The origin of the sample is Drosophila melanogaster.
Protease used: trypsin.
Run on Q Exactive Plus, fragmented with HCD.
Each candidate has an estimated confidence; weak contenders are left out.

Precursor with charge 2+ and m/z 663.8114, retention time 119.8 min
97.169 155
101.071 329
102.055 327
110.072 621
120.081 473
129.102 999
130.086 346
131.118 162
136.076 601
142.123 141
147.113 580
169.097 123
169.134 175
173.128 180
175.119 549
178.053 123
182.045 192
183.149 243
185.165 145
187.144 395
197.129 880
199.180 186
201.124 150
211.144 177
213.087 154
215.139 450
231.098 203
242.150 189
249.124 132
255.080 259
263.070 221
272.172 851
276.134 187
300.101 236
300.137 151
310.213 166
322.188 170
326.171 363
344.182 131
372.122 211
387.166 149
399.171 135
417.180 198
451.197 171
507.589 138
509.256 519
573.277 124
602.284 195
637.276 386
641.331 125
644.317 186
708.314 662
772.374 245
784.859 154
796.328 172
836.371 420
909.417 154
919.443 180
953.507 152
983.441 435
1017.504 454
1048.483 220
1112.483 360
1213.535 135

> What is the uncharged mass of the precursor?
It is 1325.608 Da, since (m/z − 1.00728) × 2 gives that value.

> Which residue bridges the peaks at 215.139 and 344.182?
Gap: 129.043 | Match: glutamate (E) | Residue mass: 129.043

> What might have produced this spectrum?
ITEFQAWM(+15.99)ER, probability 0.99

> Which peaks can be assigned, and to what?
101.071	immonium Q
102.055	immonium E
120.081	immonium F
175.119	y1
187.144	a2
197.129	b2-18
215.139	b2
326.171	b3-18
344.182	b3
451.197	y3
573.277	y4-64
602.284	b5-17
637.276	y4
644.317	y5-64
708.314	y5
772.374	y6-64
836.371	y6
919.443	y7-64
983.441	y7
1048.483	y8-64
1112.483	y8
1213.535	y9

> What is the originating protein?
Protein virilizer (vir, Q9W1R5), residues 1457 to 1466.

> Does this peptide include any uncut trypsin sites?
Missed sites: 0.